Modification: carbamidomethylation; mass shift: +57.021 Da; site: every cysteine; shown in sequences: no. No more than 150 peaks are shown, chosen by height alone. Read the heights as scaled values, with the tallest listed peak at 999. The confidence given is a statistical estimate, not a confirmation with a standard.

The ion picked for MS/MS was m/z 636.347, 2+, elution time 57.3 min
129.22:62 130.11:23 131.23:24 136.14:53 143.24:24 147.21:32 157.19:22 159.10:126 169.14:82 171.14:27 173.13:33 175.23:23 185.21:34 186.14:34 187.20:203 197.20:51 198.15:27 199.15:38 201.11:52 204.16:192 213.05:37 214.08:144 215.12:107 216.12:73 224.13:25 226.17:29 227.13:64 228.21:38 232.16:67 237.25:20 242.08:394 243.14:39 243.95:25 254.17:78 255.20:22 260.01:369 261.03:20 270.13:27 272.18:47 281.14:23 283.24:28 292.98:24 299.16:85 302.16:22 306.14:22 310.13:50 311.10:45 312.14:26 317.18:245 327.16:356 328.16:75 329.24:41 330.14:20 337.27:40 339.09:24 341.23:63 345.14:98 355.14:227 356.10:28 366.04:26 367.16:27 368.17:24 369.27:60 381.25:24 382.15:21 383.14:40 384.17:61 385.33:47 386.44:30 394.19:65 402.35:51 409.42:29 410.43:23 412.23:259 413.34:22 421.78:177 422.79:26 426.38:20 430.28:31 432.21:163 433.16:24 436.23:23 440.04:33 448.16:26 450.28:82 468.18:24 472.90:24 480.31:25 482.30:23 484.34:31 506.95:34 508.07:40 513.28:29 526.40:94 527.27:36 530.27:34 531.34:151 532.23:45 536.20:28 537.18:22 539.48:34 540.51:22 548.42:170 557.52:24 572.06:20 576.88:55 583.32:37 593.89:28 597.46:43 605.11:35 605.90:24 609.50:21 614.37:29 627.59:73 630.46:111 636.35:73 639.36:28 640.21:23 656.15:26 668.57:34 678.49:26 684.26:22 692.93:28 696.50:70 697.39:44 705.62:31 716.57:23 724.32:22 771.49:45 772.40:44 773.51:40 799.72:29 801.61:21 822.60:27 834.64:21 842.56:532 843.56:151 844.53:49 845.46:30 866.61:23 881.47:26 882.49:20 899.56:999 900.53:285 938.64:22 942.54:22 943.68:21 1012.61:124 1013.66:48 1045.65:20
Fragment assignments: y9 at 899.56, y8 at 842.56, b3-H2O at 242.08, b3 at 260.01, y9 iso1 at 900.53, b5-H2O at 412.23, y3 at 317.18, b4-H2O at 355.14, y2-NH3 at 187.20, y2 at 204.16, y8(2+) at 421.78, y11-H2O(2+) at 548.42, y4 at 432.21, y8 iso1 at 843.56, y5 at 531.34, b2 at 159.10, y10 at 1012.61, y6 at 630.46, a4 at 345.14, y3-H2O at 299.16, y9(2+) at 450.28, a3 at 232.16, y10 iso1 at 1013.66, y5 iso1 at 532.23, y1 at 147.21, b5 at 430.28, b4-H2O iso1 at 356.10, y4 iso1 at 433.16, b5-H2O iso1 at 413.34
Candidates, best first:
1. TGTIGPDVVDIGK, probability 0.99
Modifications: none
Elemental formula: C55H94N14O20
Calculated monoisotopic mass: 1270.6769 Da
Intensity explained: 54%
Bond coverage: 10 of 12
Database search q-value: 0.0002
Source protein: Citrate synthase (gltA, A0A1S1NWJ6)
Protein positions: 21-33
Observed mass: 1270.679 Da

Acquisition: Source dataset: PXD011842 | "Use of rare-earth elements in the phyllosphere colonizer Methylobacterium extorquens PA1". Sample from Methylorubrum extorquens PA1. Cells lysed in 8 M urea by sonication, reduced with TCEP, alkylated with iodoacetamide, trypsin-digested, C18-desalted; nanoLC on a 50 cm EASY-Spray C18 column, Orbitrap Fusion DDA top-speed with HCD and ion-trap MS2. The sample: strain: PA1; material: bacterial cells. Proteolysis was carried out with trypsin. Acquired on Orbitrap Fusion with HCD. Fragments were measured at unit resolution, so match them within 0.5 m/z.